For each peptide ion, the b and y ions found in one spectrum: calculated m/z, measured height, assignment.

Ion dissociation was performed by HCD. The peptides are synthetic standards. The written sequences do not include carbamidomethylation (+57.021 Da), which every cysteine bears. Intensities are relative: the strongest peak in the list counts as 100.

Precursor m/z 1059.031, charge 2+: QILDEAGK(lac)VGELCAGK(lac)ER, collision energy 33
1447.7209   17 [y12]
1091.5150   14 [y9]
632.3362   31 [y5]
561.2991   22 [y4]
504.2776   22 [y3]
355.2340   14 [b3]
304.1616   15 [y2]
242.1499   49 [b2]
175.1190   100 [y1]

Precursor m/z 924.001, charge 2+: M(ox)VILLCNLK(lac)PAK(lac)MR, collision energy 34
1101.6085   25 [y8]
874.4815   28 [y6]
674.3654   100 [y5]
473.2792   18 [b4]
360.1952   77 [b3]
306.1594   9 [y2]
247.1111   51 [b2]
175.1190   80 [y1]

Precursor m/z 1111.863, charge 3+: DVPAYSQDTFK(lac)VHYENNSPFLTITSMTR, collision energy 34
1910.9065   26 [y16]
1773.8477   34 [y15]
1610.7843   32 [y14]
1481.7417   30 [y13]
1476.1976   24 [y24^2+]
1394.6660   17 [y23^2+]
1367.6987   19 [y12]
1287.1207   15 [y21^2+]
1253.6559   37 [y11]
1166.6238   100 [y10]
1105.5492   12 [y18^2+]
922.5026   30 [y8]
809.4186   54 [y7]
708.3709   18 [y6]
595.2868   30 [y5]
494.2391   16 [y4]
407.2071   10 [y3]
383.1925   14 [b4]
312.1554   21 [b3]
276.1666   15 [y2]
215.1026   10 [b2]
175.1190   36 [y1]

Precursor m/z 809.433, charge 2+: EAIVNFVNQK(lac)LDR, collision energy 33
1417.7798   6 [y11]
1304.6957   51 [y10]
1205.6273   100 [y9]
1091.5844   53 [y8]
944.5160   55 [y7]
845.4476   64 [y6]
731.4046   13 [y5]
674.3508   5 [b6]
603.3461   13 [y4]
413.2395   4 [b4]
403.2299   49 [y3]
314.1711   37 [b3]
290.1459   14 [y2]
201.0870   76 [b2]
175.1190   95 [y1]

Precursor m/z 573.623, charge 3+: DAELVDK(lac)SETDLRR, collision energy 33
1191.5964   6 [y9]
766.8994   65 [y12^2+]
702.3781   100 [y11^2+]
660.3787   8 [y5]
645.8361   95 [y10^2+]
596.3018   66 [y9^2+]
538.7884   67 [y8^2+]
444.3041   17 [y3]
438.7303   10 [y7^2+]
429.1980   7 [b4]
316.1139   28 [b3]
187.0713   43 [b2]
175.1190   68 [y1]

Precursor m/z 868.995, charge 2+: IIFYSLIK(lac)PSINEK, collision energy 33
1510.8152   7 [y12]
1363.7467   7 [y11]
1200.6835   20 [y10]
1113.6514   9 [y9]
1000.5673   22 [y8]
887.4833   40 [y7]
737.4232   2 [b6]
687.3672   100 [y6]
624.3392   12 [b5]
590.3144   5 [y5]
503.2824   6 [y4]
390.1983   13 [y3]
374.2438   12 [b3]
276.1554   2 [y2]
227.1754   36 [b2]
147.1128   5 [y1]

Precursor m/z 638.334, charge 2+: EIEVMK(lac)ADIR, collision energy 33
1033.5347   68 [y8]
904.4921   55 [y7]
805.4236   100 [y6]
674.3832   52 [y5]
474.2671   33 [y4]
471.2449   5 [b4]
403.2299   11 [y3]
372.1765   20 [b3]
337.6952   4 [y5^2+]
288.2030   78 [y2]
243.1339   22 [b2]
175.1190   34 [y1]